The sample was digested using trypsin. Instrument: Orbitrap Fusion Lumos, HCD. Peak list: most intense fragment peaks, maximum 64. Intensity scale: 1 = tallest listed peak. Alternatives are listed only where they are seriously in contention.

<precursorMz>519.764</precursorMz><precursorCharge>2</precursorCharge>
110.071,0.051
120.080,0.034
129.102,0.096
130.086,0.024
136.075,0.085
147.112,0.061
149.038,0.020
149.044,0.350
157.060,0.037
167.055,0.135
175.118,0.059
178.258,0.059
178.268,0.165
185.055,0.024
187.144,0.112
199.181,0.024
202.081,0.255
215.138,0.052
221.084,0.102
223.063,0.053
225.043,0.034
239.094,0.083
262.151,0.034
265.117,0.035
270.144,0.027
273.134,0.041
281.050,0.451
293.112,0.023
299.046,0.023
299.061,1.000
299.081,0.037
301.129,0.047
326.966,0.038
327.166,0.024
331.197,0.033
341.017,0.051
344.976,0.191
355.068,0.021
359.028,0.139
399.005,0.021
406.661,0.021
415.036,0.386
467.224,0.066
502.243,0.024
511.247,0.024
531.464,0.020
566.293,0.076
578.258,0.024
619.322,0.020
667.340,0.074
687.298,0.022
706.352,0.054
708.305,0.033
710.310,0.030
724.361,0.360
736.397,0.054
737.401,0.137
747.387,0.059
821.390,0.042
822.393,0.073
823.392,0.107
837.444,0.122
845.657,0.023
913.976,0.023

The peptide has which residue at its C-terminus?
Arginine, R.

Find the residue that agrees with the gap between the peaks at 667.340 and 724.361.
Gap 57.021: glycine (G), residue mass 57.021.

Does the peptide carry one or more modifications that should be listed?
Negative.

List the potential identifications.
SNIGTVYER
ID confidence: 0.99
Alternatives: none

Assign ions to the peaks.
136.075 Y immonium; 175.118 y1; 185.055 b2-NH3; 202.081 b2; 467.224 y3; 511.247 precursor-NH3++; 566.293 y4; 667.340 y5; 706.352 y6-H2O; 724.361 y6; 837.444 y7

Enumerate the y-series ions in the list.
y1, y3, y4, y5, y6 and y7.

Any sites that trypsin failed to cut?
No missed sites.

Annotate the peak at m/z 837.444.
The annotation at m/z 837.444 is y7, which stands for the last 7 residues (IGTVYER), charge 1+.

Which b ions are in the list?
b2.